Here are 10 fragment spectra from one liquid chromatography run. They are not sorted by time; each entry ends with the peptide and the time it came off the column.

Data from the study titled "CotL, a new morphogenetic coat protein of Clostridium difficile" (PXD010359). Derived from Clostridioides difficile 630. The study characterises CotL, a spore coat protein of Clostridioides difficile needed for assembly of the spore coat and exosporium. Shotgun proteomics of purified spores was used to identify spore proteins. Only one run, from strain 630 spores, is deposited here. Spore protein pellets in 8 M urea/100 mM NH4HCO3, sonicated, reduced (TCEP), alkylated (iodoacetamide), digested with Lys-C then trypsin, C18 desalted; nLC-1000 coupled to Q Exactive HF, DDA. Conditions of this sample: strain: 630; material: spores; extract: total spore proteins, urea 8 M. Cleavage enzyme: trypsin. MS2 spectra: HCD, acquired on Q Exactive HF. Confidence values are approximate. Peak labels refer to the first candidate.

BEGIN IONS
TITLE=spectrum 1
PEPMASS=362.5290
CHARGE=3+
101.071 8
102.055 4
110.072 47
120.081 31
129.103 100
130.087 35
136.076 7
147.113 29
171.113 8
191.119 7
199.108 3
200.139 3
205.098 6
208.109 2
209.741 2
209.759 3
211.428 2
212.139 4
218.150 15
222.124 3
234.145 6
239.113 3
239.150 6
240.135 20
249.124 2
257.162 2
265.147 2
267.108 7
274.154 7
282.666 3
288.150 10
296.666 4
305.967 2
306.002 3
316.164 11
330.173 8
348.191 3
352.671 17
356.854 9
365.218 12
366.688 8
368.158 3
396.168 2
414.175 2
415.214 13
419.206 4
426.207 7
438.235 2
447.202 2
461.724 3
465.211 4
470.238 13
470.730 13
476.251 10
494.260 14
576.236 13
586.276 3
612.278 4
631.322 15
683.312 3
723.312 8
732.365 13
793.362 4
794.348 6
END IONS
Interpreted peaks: 101.071: immonium Q | 102.055: immonium E | 110.072: immonium H | 120.081: immonium F | 129.103: y1-H2O | 130.087: y1-NH3 | 147.113: y1 | 171.113: internal-PT-CO | 199.108: internal-PT | 200.139: y2-H2O | 218.150: y2 | 239.113: internal-TH | 239.150: b2-H2O | 240.135: b2-NH3 | 257.162: b2 | 267.108: internal-HE | 288.150: b5-NH3 2+ | 296.666: b5 2+ | 316.164: y5 2+ | 348.191: y3-NH3 | 352.671: b6-NH3 2+ | 356.854: parent-NH3 3+ | 365.218: y3 | 366.688: y6 2+ | 368.158: internal-THE | 396.168: internal-HEF-H2O | 414.175: internal-HEF | 415.214: y7 2+ | 426.207: b7-NH3 2+ | 438.235: b4-NH3 | 461.724: b8-NH3 2+ | 465.211: internal-PTHE | 470.238: b8 2+ | 470.730: y8-NH3 2+ | 476.251: y4-H2O | 494.260: y4 | 612.278: internal-PTHEF | 631.322: y5 | 683.312: internal-PTHEFA | 732.365: y6
Likeliest peptide: KQPTHEFAK
Estimated confidence: very high, 99%
Alternative assignments: none close
tR = 13.0 min

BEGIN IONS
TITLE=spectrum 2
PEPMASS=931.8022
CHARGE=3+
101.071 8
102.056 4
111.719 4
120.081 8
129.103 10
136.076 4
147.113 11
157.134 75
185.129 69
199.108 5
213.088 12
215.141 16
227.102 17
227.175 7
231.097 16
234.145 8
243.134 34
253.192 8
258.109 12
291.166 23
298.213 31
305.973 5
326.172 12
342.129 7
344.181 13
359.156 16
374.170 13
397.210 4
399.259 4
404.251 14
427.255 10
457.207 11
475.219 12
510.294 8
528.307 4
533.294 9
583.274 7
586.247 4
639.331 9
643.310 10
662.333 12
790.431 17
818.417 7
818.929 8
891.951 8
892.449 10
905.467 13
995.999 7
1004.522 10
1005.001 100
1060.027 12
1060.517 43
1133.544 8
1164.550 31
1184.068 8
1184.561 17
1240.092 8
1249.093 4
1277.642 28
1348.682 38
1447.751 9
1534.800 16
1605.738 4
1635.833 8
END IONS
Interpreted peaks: 101.071: immonium Q | 102.056: immonium E | 120.081: immonium F | 129.103: y1-H2O | 147.113: y1 | 157.134: a2 | 185.129: b2 | 199.108: internal-PE-CO | 213.088: internal-ET-H2O | 215.141: internal-LE-CO | 227.102: internal-PE | 227.175: internal-IL | 231.097: internal-ET | 234.145: y2 | 243.134: internal-LE | 258.109: internal-EQ | 291.166: y3 | 298.213: b3 | 326.172: internal-LET-H2O | 344.181: internal-LET | 359.156: internal-TEQ | 374.170: internal-PEF | 399.259: a4 | 404.251: y4 | 427.255: b4 | 475.219: internal-PEFT | 510.294: b5-H2O | 528.307: b5 | 533.294: y5 | 639.331: y11 2+ | 662.333: y6 | 790.431: y7 | 818.417: y15 2+ | 891.951: y16 2+ | 892.449: y16 2+ isotope | 905.467: y8 | 995.999: y18-H2O 2+ | 1004.522: y9 | 1005.001: y18 2+ | 1060.027: y19-H2O 2+ | 1060.517: y19-NH3 2+ | 1133.544: y20 2+ | 1164.550: y10 | 1184.068: y21 2+ | 1184.561: y21 2+ isotope | 1240.092: y22-NH3 2+ | 1277.642: y11 | 1348.682: y12 | 1447.751: y13 | 1635.833: y15
Likeliest peptide: AILETEQPEFTSVALC[Carbamidomethyl]VDKEEIGSK
Estimated confidence: very high, 99%
Alternative assignments: none close
tR = 85.9 min

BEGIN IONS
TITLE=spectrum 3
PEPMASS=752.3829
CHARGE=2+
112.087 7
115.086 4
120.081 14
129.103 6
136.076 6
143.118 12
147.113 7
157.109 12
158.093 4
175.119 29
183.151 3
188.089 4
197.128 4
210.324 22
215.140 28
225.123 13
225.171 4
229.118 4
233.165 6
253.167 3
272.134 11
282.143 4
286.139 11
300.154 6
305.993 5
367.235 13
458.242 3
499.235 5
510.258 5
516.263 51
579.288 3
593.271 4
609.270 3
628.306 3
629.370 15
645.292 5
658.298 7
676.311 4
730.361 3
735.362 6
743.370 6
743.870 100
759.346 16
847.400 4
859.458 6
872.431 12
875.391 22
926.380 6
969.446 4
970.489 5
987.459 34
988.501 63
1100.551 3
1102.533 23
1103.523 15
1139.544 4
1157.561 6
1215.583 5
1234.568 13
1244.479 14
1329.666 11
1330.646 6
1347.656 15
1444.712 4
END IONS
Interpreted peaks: 112.087: immonium R-NH3 | 157.109: y1-H2O | 158.093: y1-NH3 | 175.119: y1 | 253.167: b2-NH3 | 272.134: y2-NH3 | 499.235: b4-NH3 | 516.263: b4 | 609.270: y10-NH3 2+ | 629.370: y5 | 645.292: b5 | 743.370: parent-H2O 2+ | 743.870: parent-NH3 2+ | 847.400: a7 | 859.458: y7 | 875.391: b7 | 970.489: y8-H2O | 988.501: y8 | 1102.533: b9 | 1103.523: y9 | 1215.583: b10 | 1234.568: y10 | 1329.666: b11 | 1330.646: y11-NH3 | 1347.656: y11
Likeliest peptide: RIMDETELNINR
Estimated confidence: very high, 99%
Alternative assignments: none close
tR = 44.7 min

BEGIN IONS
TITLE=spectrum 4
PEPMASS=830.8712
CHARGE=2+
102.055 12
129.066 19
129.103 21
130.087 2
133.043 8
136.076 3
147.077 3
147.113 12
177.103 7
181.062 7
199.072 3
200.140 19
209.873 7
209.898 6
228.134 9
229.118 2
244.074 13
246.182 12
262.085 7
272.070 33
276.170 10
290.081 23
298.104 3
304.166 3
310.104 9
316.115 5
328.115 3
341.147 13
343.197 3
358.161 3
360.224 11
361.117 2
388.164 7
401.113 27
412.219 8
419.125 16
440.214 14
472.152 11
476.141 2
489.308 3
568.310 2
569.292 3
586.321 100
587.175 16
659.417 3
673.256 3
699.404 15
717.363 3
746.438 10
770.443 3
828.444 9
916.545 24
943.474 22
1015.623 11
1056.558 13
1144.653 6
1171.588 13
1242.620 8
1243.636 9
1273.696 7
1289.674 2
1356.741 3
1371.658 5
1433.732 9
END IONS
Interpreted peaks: 102.055: a1 | 129.103: y1-H2O | 130.087: y1-NH3 | 133.043: immonium C(cam) | 147.113: y1 | 229.118: internal-DL | 246.182: y2 | 262.085: a2 | 272.070: b2-H2O | 290.081: b2 | 298.104: internal-EAD-H2O | 316.115: internal-EAD | 341.147: internal-PEN | 343.197: y3-NH3 | 358.161: internal-LDE | 360.224: y3 | 361.117: internal-C[Carbamidomethyl]EA | 401.113: b3-H2O | 419.125: b3 | 440.214: internal-PENV | 472.152: b4-H2O | 568.310: y5-H2O | 569.292: y5-NH3 | 586.321: y5 | 587.175: b5-H2O | 699.404: y6 | 828.444: y7 | 943.474: y8 | 1056.558: y9 | 1171.588: y10 | 1242.620: y11 | 1371.658: y12
Likeliest peptide: EC[Carbamidomethyl]EADLDEIPENVK
Estimated confidence: very high, 99%
Alternative assignments: none close
tR = 54.3 min

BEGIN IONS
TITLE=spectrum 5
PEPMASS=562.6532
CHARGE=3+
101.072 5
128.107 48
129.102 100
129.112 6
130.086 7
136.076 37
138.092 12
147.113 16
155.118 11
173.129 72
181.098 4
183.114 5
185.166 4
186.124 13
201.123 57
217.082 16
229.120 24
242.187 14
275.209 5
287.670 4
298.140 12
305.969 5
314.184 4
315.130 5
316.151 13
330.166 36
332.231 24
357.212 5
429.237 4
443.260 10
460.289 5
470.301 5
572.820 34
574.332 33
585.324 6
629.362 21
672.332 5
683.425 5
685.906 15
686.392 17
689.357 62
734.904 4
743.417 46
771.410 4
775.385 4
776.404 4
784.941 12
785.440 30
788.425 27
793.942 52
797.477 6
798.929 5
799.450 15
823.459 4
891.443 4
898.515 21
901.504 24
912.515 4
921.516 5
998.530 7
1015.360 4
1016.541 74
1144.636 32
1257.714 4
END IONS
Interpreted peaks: 101.072: immonium Q | 129.102: y1-H2O | 130.086: y1-NH3 | 147.113: y1 | 173.129: a2 | 183.114: b2-H2O | 186.124: internal-GK | 201.123: b2 | 217.082: internal-TD | 229.120: internal-DL | 242.187: internal-LK | 275.209: y2 | 287.670: y5 2+ | 298.140: b3-H2O | 314.184: internal-QGK | 316.151: b3 | 330.166: internal-TDL | 332.231: y3 | 357.212: internal-LKD | 429.237: b4 | 443.260: y4-NH3 | 460.289: y4 | 470.301: internal-DLLK | 572.820: y10 2+ | 574.332: y5 | 629.362: y11 2+ | 672.332: y6-NH3 | 685.906: y12 2+ | 689.357: y6 | 734.904: y13-NH3 2+ | 743.417: y13 2+ | 771.410: y7-NH3 | 784.941: y14-H2O 2+ | 785.440: b7 | 788.425: y7 | 793.942: y14 2+ | 898.515: b8 | 901.504: y8 | 998.530: y9-H2O | 1016.541: y9 | 1144.636: y10 | 1257.714: y11
Likeliest peptide: VTDLLKDLVDNQGKK
Estimated confidence: very high, 99%
Alternative assignments: none close
tR = 61.6 min

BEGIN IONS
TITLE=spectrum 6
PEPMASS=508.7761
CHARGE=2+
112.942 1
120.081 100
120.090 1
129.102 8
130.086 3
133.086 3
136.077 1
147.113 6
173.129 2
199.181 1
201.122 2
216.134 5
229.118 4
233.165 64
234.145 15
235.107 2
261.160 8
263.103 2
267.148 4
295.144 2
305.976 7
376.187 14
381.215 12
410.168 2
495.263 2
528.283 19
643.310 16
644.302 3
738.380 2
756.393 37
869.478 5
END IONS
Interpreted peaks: 120.081: immonium F | 129.102: y1-H2O | 130.086: y1-NH3 | 147.113: y1 | 201.122: internal-ID-CO | 216.134: y2-H2O | 229.118: internal-ID | 233.165: a2 | 234.145: y2 | 235.107: internal-FS | 261.160: b2 | 263.103: internal-DF | 267.148: internal-FF-CO | 295.144: internal-FF | 376.187: internal-IDF | 381.215: y3 | 528.283: y4 | 643.310: y5 | 738.380: y6-H2O | 756.393: y6 | 869.478: y7
Likeliest peptide: FIIDFFSK
Estimated confidence: very high, 99%
Alternative assignments: none close
tR = 91.7 min

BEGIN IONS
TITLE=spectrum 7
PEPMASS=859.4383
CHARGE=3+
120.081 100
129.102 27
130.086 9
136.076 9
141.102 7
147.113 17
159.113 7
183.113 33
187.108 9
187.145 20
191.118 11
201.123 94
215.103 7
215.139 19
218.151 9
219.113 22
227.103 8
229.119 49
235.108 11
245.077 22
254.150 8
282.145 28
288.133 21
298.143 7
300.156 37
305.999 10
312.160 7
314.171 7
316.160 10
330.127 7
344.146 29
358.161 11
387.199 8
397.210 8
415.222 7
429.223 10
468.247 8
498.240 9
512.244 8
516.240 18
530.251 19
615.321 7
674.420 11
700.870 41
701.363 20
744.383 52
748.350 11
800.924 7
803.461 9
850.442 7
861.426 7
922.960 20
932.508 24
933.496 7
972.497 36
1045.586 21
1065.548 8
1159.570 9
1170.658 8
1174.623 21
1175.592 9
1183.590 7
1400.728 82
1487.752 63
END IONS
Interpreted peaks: 120.081: immonium F | 129.102: y1-H2O | 130.086: y1-NH3 | 147.113: y1 | 159.113: internal-SV-CO | 187.108: internal-SV | 191.118: internal-AF-CO | 201.123: a2 | 215.103: internal-VD | 218.151: y2 | 219.113: internal-AF | 227.103: internal-PE | 229.119: b2 | 235.108: internal-FS | 245.077: internal-DE | 282.145: b3-H2O | 300.156: b3 | 314.171: internal-VVD | 344.146: internal-VDE | 358.161: internal-DEI | 516.240: b5-H2O | 615.321: b6-H2O | 674.420: y6 | 700.870: y12 2+ | 744.383: y13 2+ | 800.924: y14 2+ | 803.461: y7 | 922.960: y16 2+ | 932.508: y8 | 972.497: y17 2+ | 1045.586: y9 | 1065.548: y19 2+ | 1174.623: y10 | 1400.728: y12 | 1487.752: y13
Likeliest peptide: EVAFSVVDEISPEEIEESKQLAK
Estimated confidence: very high, 99%
Alternative assignments: none close
tR = 88.1 min

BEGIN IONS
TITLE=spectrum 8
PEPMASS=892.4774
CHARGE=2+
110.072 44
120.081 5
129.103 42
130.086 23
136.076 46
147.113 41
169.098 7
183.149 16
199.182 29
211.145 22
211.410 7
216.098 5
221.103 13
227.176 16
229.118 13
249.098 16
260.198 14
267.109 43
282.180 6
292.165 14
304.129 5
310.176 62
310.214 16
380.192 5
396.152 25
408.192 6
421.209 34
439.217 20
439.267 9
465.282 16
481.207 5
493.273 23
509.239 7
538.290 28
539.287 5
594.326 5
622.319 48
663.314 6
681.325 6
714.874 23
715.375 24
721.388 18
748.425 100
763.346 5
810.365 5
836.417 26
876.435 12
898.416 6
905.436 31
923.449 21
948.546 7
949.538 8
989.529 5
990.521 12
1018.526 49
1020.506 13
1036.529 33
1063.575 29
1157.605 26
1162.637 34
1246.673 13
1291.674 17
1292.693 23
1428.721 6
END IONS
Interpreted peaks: 110.072: immonium H | 129.103: y1-H2O | 130.086: y1-NH3 | 136.076: immonium Y | 147.113: y1 | 183.149: internal-IP-CO | 199.182: a2 | 211.145: internal-IP | 227.176: b2 | 229.118: internal-EV | 249.098: internal-EH-H2O | 267.109: internal-EH | 292.165: y2-H2O | 310.176: y2 | 310.214: internal-PIV | 380.192: internal-IEH | 396.152: internal-EHE | 421.209: y3-H2O | 439.217: y3 | 465.282: a4 | 481.207: internal-HEVD | 493.273: b4 | 509.239: internal-IEHE | 538.290: y4 | 594.326: a5 | 622.319: b5 | 714.874: y12 2+ | 715.375: y12 2+ isotope | 721.388: b6 | 748.425: y6 | 836.417: b7 | 905.436: b8-H2O | 923.449: b8 | 948.546: y8 | 1018.526: b9-H2O | 1036.529: b9 | 1063.575: y9 | 1162.637: y10 | 1246.673: b11 | 1291.674: y11
Likeliest peptide: IIEHEVDSIPIVEYK
Estimated confidence: very high, 99%
Alternative assignments: none close
tR = 65.4 min

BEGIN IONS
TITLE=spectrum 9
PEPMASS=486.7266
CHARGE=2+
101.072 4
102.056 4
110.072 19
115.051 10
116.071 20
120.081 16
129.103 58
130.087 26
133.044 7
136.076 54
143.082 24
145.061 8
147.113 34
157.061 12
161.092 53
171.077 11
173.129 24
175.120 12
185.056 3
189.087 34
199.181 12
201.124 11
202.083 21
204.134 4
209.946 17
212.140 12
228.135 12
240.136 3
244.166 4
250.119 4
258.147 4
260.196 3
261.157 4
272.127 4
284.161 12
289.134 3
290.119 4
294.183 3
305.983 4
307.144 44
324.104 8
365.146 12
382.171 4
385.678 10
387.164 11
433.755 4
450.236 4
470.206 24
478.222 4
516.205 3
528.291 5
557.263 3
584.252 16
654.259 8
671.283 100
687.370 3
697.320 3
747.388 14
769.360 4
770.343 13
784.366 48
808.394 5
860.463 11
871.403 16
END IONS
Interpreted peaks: 129.103: y1-H2O | 130.087: y1-NH3 | 133.044: immonium C(cam) | 136.076: immonium Y | 147.113: y1 | 161.092: a2 | 171.077: b2-H2O | 173.129: internal-SI-CO | 189.087: b2 | 201.124: internal-SI | 202.083: internal-SN | 284.161: b3-H2O | 289.134: y2-H2O | 290.119: y2-NH3 | 307.144: y2 | 324.104: internal-YC[Carbamidomethyl] | 365.146: internal-SNY | 470.206: y3 | 584.252: y4 | 654.259: y5-NH3 | 671.283: y5 | 784.366: y6 | 871.403: y7
Likeliest peptide: TSISNYC[Carbamidomethyl]K
Estimated confidence: very high, 99%
Alternative assignments: none close
tR = 21.1 min

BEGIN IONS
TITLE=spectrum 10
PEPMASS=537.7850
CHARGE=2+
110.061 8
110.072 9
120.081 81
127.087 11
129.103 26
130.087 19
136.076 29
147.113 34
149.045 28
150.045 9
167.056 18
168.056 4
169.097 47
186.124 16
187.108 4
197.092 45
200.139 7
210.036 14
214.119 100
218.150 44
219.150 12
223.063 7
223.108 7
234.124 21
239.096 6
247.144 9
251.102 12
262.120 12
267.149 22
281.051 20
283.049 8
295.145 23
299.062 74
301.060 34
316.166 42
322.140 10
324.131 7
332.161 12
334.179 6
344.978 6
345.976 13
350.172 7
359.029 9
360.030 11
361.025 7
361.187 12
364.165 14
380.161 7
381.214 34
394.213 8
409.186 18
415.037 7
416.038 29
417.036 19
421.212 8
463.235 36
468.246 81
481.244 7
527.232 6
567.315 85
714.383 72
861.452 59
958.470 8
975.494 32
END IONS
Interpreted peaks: 120.081: immonium F | 129.103: y1-H2O | 130.087: y1-NH3 | 136.076: immonium Y | 147.113: y1 | 169.097: internal-VS-H2O | 186.124: a2 | 187.108: internal-VS | 197.092: b2-NH3 | 200.139: y2-H2O | 214.119: b2 | 218.150: y2 | 219.150: internal-FV-CO | 223.108: internal-SY-CO | 234.124: internal-NF-CO | 247.144: internal-FV | 251.102: internal-SY | 262.120: internal-NF | 267.149: internal-FF-CO | 295.145: internal-FF | 316.166: internal-FVS-H2O | 322.140: internal-SYA | 332.161: internal-VSY-H2O | 334.179: internal-FVS | 350.172: internal-VSY | 361.187: b3 | 381.214: y3 | 394.213: internal-FFV | 409.186: internal-NFF | 421.212: internal-VSYA | 468.246: y4 | 481.244: internal-FFVS | 567.315: y5 | 714.383: y6 | 861.452: y7 | 958.470: y8-NH3 | 975.494: y8
Likeliest peptide: VNFFVSYAK
Estimated confidence: very high, 99%
Alternative assignments: none close
tR = 65.5 min